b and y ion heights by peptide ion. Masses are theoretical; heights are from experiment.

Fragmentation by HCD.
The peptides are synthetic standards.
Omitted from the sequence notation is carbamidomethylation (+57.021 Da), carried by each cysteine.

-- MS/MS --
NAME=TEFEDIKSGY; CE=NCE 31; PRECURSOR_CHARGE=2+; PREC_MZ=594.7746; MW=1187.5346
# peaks
231.098 = 100.0 (b2)
454.230 = 37.0 (y4)
958.452 = 26.0 (y8)
682.341 = 21.0 (y6)
567.314 = 16.0 (y5)
811.383 = 14.0 (y7)
182.081 = 12.0 (y1)
378.166 = 8.0 (b3)
239.103 = 6.0 (y2)
479.729 = 6.0 (y8++)
326.135 = 4.0 (y3)
622.235 = 2.0 (b5)
507.209 = 1.0 (b4)

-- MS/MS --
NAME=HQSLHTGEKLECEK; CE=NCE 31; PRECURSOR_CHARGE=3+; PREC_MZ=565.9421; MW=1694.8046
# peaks
715.851 = 100.0 (y12++)
779.880 = 84.6 (y13++)
547.263 = 66.7 (y9++)
266.125 = 59.0 (b2)
147.113 = 51.3 (y1)
678.313 = 51.3 (y5)
302.154 = 46.1 (b5++)
615.793 = 43.6 (y10++)
992.472 = 35.9 (y8)
806.408 = 33.3 (y6)
775.357 = 30.8 (b13++)
1093.519 = 30.8 (y9)
445.709 = 28.2 (b8++)
466.241 = 28.2 (b4)
710.836 = 23.1 (b12++)
403.707 = 20.5 (y6++)
603.300 = 20.5 (b5)
509.757 = 17.9 (b9++)
672.335 = 17.9 (y11++)
890.411 = 17.9 (b8)
935.450 = 17.9 (y7)
381.188 = 15.4 (b7++)
436.186 = 12.8 (y3)

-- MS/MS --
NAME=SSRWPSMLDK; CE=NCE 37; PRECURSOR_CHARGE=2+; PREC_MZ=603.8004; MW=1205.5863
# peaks
832.377 = 100.0 (b7)
262.140 = 94.0 (y2)
147.113 = 78.0 (y1)
1060.488 = 69.0 (b9)
701.337 = 52.0 (b6)
331.172 = 47.0 (b3)
945.461 = 30.0 (b8)
375.224 = 22.0 (y3)
517.252 = 21.0 (b4)
690.349 = 19.0 (y6)
351.172 = 10.0 (b6++)
175.071 = 7.0 (b2)
506.264 = 7.0 (y4)
876.428 = 7.0 (y7)
593.296 = 6.0 (y5)
307.656 = 3.0 (b5++)
416.692 = 3.0 (b7++)
560.284 = 3.0 (y9++)
473.234 = 2.0 (b8++)
614.305 = 2.0 (b5)

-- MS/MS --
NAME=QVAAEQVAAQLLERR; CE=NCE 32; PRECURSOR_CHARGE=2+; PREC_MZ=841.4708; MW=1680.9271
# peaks
175.119 = 100.0 (y1)
331.220 = 66.7 (y2)
592.349 = 66.7 (y10++)
727.907 = 66.7 (y13++)
228.134 = 33.3 (b2)

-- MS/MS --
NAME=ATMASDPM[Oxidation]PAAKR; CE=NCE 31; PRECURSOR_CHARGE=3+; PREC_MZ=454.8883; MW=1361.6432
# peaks
393.718 = 100.0 (y7++)
542.341 = 67.0 (y5)
530.266 = 25.0 (y10++)
786.429 = 24.0 (y7)
173.092 = 17.0 (b2)
494.748 = 15.0 (y9++)
175.119 = 12.0 (y1)
595.786 = 9.0 (y11++)
451.232 = 8.0 (y8++)
271.674 = 5.0 (y5++)
374.251 = 4.0 (y3)
689.376 = 4.0 (y6)
988.488 = 4.0 (y9)
304.133 = 3.0 (b3)
345.192 = 3.0 (y6++)
445.288 = 3.0 (y4)
901.456 = 3.0 (y8)
303.214 = 2.0 (y2)
646.310 = 2.0 (y12++)
1059.525 = 2.0 (y10)

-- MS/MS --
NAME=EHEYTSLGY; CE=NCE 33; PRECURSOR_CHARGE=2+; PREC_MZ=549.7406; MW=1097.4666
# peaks
182.081 = 100.0 (y1)
239.103 = 72.0 (y2)
396.151 = 22.0 (b3)
747.294 = 21.0 (b6)
267.109 = 20.0 (b2)
660.262 = 13.0 (b5)
559.215 = 11.0 (b4)
917.400 = 11.0 (b8)
860.378 = 8.0 (b7)
832.372 = 4.0 (y7)

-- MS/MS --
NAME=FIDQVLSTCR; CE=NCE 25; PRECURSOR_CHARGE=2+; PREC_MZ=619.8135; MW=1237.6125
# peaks
636.313 = 100.0 (y5)
978.467 = 84.0 (y8)
523.229 = 58.0 (y4)
261.160 = 37.0 (b2)
735.382 = 33.0 (y6)
603.314 = 23.0 (b5)
504.245 = 17.0 (b4)
863.440 = 17.0 (y7)
376.187 = 16.0 (b3)
436.197 = 14.0 (y3)
335.150 = 6.0 (y2)
716.398 = 6.0 (b6)
489.737 = 4.0 (y8++)
175.119 = 3.0 (y1)
1091.551 = 3.0 (y9)
432.224 = 2.0 (y7++)
546.279 = 2.0 (y9++)
803.430 = 1.0 (b7)

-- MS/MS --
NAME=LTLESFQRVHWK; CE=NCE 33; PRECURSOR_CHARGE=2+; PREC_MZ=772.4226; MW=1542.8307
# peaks
333.192 = 100.0 (y2)
1211.653 = 59.0 (b10)
215.139 = 54.0 (b2)
1087.580 = 51.0 (y8)
147.113 = 43.0 (y1)
606.330 = 42.0 (b10++)
715.881 = 42.0 (y11++)
470.251 = 33.0 (y3)
1216.622 = 33.0 (y9)
665.357 = 28.0 (y10++)
1074.594 = 28.0 (b9)
975.526 = 27.0 (b8)
1000.548 = 26.0 (y7)
544.298 = 20.0 (b5)
853.479 = 19.0 (y6)
1329.706 = 16.0 (y10)
699.370 = 12.0 (b11++)
608.815 = 11.0 (y9++)

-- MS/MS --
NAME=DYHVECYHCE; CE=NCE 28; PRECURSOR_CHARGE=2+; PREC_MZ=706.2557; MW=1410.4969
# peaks
567.211 = 100.0 (y8++)
416.156 = 85.0 (b3)
897.287 = 46.0 (y6)
996.355 = 46.0 (y7)
308.091 = 44.0 (y2)
445.150 = 29.0 (y3)
648.742 = 24.0 (y9++)
515.225 = 21.0 (b4)
768.244 = 16.0 (y5)
552.714 = 14.0 (b8++)
632.729 = 14.0 (b9++)
967.361 = 12.0 (b7)
644.267 = 11.0 (b5)
608.213 = 8.0 (y4)
804.298 = 8.0 (b6)
1104.420 = 8.0 (b8)
1133.414 = 8.0 (y8)
148.060 = 2.0 (y1)
279.098 = 1.0 (b2)

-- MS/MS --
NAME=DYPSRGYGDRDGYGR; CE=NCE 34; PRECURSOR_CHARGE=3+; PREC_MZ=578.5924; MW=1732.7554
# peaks
362.180 = 100.0 (y6++)
175.119 = 66.7 (y1)
452.225 = 66.7 (y4)
558.247 = 58.3 (y10++)
584.263 = 41.7 (b10++)
567.252 = 33.3 (y5)
641.776 = 33.3 (b11++)
279.098 = 8.3 (b2)
1011.417 = 8.3 (b9)

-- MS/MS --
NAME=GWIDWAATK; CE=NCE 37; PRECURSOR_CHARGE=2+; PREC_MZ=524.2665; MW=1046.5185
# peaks
244.108 = 100.0 (b2)
319.198 = 34.0 (y3)
691.341 = 32.0 (y6)
248.160 = 30.0 (y2)
576.314 = 27.0 (y5)
804.425 = 26.0 (y7)
390.235 = 25.0 (y4)
147.113 = 13.0 (y1)

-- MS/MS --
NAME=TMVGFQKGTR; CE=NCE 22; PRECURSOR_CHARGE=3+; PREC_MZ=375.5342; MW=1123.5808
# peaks
446.754 = 100.0 (y8++)
397.219 = 26.0 (y7++)
512.274 = 20.0 (y9++)
233.095 = 9.0 (b2)
333.188 = 4.0 (y3)
368.709 = 4.0 (y6++)
461.283 = 3.0 (y4)
589.342 = 3.0 (y5)
793.432 = 3.0 (y7)

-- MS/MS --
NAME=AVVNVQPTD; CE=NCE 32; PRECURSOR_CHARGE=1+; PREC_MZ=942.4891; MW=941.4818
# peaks
384.224 = 100.0 (b4)
483.293 = 90.0 (b5)
332.145 = 70.0 (y3)
235.092 = 51.0 (y2)
171.113 = 48.0 (b2)
270.181 = 34.0 (b3)
460.204 = 21.0 (y4)
611.351 = 12.0 (b6)

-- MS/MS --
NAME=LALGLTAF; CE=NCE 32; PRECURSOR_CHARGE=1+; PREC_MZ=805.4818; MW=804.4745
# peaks
355.234 = 100.0 (b4)
185.128 = 33.0 (b2)
338.171 = 16.0 (y3)
237.123 = 14.0 (y2)
569.366 = 14.0 (b6)
298.213 = 13.0 (b3)
166.086 = 12.0 (y1)
468.318 = 11.0 (b5)
640.403 = 9.0 (b7)